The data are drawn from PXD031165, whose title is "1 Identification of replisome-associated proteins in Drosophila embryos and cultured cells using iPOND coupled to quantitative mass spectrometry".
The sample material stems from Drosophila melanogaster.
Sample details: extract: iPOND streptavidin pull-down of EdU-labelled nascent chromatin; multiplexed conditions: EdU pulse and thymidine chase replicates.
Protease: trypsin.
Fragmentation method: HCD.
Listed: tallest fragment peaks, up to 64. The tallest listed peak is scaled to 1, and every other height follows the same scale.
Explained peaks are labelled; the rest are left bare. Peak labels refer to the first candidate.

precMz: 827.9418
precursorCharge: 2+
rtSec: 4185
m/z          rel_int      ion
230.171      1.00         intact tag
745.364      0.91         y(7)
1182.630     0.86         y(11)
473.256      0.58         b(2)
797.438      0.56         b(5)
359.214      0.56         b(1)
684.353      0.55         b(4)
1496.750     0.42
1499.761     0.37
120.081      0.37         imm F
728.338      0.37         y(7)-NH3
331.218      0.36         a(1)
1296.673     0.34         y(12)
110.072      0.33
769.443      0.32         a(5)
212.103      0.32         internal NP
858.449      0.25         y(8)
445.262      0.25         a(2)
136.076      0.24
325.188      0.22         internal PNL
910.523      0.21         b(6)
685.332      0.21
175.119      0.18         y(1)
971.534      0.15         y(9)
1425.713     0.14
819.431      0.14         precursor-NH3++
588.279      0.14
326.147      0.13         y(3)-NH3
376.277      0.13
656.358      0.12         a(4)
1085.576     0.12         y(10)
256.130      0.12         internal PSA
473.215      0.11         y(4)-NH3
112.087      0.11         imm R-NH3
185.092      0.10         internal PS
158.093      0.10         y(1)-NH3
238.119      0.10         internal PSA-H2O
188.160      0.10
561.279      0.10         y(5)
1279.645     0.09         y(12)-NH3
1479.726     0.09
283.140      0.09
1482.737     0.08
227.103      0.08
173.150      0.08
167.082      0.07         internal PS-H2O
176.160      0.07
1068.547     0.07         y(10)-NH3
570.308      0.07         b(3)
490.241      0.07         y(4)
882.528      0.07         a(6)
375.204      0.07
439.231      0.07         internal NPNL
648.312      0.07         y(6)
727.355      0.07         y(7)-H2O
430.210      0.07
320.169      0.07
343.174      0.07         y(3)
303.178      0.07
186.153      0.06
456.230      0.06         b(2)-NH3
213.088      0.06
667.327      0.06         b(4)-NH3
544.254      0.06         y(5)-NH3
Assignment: [TMT6plex]-ENPNLIPSAFD[Dehydrated]AR, 0.90
Theoretical neutral mass: 1653.8678 Da
Precursor mass error: +0.8 ppm
Explained intensity: 78%
Organism: Drosophila melanogaster
Precursor neutral mass: 1653.869 Da
Order not shown by the fragments: D11-A12